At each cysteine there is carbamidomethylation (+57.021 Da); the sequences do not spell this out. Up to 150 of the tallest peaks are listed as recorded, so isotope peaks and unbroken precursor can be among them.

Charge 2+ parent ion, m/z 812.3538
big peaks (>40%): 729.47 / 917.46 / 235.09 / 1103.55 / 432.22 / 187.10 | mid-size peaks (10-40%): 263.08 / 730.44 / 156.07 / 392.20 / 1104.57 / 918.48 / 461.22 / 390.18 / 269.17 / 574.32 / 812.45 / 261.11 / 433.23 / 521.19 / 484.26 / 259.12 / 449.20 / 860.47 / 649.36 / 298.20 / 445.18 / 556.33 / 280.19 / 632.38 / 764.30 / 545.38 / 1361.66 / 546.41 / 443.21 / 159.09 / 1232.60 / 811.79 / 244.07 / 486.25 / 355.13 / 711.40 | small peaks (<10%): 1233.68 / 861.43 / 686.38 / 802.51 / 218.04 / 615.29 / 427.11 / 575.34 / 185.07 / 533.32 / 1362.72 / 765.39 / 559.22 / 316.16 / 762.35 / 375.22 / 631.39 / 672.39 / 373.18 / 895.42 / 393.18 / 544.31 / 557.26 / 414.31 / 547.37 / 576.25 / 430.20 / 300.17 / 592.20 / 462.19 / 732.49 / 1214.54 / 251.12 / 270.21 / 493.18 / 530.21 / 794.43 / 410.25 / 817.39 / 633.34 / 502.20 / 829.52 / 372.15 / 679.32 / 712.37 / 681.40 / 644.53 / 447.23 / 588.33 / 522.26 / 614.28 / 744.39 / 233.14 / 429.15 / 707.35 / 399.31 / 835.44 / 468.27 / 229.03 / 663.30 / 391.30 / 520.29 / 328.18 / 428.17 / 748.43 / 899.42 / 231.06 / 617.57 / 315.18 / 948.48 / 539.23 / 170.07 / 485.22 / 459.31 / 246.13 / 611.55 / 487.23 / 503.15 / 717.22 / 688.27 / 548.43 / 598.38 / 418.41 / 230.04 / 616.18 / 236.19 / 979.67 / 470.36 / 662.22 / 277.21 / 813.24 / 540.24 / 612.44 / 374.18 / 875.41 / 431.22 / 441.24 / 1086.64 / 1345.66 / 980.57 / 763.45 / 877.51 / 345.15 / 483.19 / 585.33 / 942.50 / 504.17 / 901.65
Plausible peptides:
1) MMEEWGMPSIYLH, confident, 99%
Modifications: none
Molecular formula: C73H106N16O20S3
Error: -0.1 ppm
Explained intensity: 44%
Bonds covered: 11 of 12
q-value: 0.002
Cleavage: one end was not made by the enzyme
Order taken from the database: none
Identified fragments: {"156.07": "y1", "159.09": "W immonium", "235.09": "a2", "251.12": "y2-18", "263.08": "b2", "269.17": "y2", "392.20": "b3", "393.18": "b3 iso1", "432.22": "y3", "493.18": "a4", "521.19": "b4", "522.26": "b4 iso1", "545.38": "y4", "615.29": "y5-17", "632.38": "y5", "633.34": "y5 iso1", "679.32": "a5", "707.35": "b5", "711.40": "y6-18", "729.47": "y6", "730.44": "y6 iso1", "764.30": "b6", "860.47": "y7", "861.43": "y7 iso1", "895.42": "b7", "899.42": "y8-18", "917.46": "y8", "918.48": "y8 iso1", "1103.55": "y9", "1104.57": "y9 iso1", "1214.54": "y10-18", "1232.60": "y10", "1233.68": "y10 iso1", "1361.66": "y11", "1362.72": "y11 iso1"}

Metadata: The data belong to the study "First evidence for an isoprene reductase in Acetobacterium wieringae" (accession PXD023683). An anaerobic enrichment culture dominated by Acetobacterium wieringae (with a minor Comamonas sp.) was grown on H2/bicarbonate with or without isoprene to find proteins involved in isoprene reduction to methylbutene. Label-free comparative metaproteomics of replicate cultures from both conditions was combined with metagenome-assembled genomes. Sample conditions: organism: enrichment culture (Acetobacterium wieringae and Comamonas sp.); material: cells; medium: H2/bicarbonate minimal medium; treatment: isoprene; time: 10 days. The digestion used trypsin. Tandem mass spectra were obtained on Orbitrap Fusion Lumos by means of HCD fragmentation. Low-resolution MS/MS; allow 0.5 m/z on fragment masses.